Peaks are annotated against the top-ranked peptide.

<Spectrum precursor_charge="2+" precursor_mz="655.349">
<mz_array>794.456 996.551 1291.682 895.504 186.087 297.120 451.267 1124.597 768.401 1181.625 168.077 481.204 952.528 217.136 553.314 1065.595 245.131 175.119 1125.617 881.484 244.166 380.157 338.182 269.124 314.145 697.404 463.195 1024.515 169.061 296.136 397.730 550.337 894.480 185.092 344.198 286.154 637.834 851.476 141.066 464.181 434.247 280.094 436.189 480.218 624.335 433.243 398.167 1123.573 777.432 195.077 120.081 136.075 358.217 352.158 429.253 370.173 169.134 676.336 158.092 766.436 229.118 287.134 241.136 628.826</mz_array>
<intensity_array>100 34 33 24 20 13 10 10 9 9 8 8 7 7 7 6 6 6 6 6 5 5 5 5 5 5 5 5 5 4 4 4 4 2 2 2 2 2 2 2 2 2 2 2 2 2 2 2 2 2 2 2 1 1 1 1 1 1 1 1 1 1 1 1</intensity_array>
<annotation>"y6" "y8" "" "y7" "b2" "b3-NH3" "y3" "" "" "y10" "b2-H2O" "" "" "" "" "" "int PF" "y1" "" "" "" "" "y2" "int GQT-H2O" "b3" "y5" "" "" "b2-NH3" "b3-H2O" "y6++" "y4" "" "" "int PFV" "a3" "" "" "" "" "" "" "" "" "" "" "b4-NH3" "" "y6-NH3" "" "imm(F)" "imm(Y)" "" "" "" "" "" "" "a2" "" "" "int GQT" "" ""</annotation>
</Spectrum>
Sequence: QGQTTPFVLYR (near certain, 99%)
Mods: none | Elemental formula: C60H92N16O17 | Theoretical neutral mass: 1308.6826 Da | Share of listed intensity explained: 64% | Precursor neutral mass: 1308.683 Da

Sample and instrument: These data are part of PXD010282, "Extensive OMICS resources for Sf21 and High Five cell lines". Species listed for the study: Spodoptera frugiperda and Trichoplusia ni. Experimental condition: strain: High Five; material: cells; extract: tryptic peptides, high pH reversed-phase prefractionated; method: MaxQuant Andromeda peak list, HCD FTMS. Proteolytic enzyme: trypsin. Fragment peaks have been charge-reduced to 1+ wherever their charge could be determined.